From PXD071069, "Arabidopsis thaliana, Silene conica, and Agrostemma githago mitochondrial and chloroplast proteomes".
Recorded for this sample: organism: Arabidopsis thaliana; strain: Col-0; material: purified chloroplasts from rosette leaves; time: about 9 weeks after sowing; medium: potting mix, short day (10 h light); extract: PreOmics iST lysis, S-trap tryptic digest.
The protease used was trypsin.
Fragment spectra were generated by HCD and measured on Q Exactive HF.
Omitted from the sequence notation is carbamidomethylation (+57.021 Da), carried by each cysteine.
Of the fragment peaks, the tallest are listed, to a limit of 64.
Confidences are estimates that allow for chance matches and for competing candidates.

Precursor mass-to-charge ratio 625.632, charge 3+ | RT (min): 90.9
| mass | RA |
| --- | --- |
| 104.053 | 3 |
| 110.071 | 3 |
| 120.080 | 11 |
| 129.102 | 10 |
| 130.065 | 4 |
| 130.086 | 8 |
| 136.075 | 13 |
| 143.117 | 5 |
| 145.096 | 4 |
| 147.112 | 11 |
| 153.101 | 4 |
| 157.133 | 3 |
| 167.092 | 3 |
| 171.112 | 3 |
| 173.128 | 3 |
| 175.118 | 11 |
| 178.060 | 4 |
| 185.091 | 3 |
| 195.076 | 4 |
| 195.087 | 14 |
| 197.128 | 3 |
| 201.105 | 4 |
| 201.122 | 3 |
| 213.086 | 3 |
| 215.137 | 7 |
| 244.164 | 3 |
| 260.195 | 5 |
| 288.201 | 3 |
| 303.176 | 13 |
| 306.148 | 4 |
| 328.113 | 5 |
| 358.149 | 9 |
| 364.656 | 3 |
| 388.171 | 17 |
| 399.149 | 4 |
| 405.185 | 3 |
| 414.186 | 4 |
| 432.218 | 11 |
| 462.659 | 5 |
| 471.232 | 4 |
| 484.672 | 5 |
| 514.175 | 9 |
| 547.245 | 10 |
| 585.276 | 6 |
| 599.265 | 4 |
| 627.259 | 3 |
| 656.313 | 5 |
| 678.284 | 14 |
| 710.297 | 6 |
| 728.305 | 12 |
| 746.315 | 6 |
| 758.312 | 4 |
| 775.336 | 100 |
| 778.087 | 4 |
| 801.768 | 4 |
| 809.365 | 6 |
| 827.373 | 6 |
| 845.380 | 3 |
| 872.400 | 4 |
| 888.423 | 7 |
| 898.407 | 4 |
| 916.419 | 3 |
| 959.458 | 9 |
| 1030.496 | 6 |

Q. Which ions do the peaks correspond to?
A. [(175.12, "y1 +R"), (303.18, "y2 +Q"), (432.22, "y3 +E"), (547.25, "y4 +D"), (678.28, "y5 +M"), (775.34, "y6 +P"), (388.17, "y6^2"), (888.42, "y7 +L"), (959.46, "y8 +A"), (1030.50, "y9 +A"), (746.32, "b7"), (845.38, "b8 +V"), (916.42, "b9 +A"), (758.31, "y6-17"), (471.23, "y8-18^2"), (213.09, "b2-18"), (328.11, "b3-18"), (399.15, "b4-18"), (514.18, "b5-18"), (627.26, "b6-18"), (728.31, "b7-18"), (827.37, "b8-18"), (898.41, "b9-18"), (143.12, "int. VA-28"), (171.11, "int. VA"), (173.13, "int. TV-28"), (197.13, "int. IT-18"), (201.12, "int. TV"), (215.14, "int. IT"), (104.05, "imm M")]

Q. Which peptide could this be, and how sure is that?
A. ETDADITVAALPMDEQR
How sure: 0.99

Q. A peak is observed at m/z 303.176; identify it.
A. The signal at m/z 303.176 is annotated y2: the last 2 residues (QR), charge 1+.

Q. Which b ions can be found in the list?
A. b7, b8 and b9.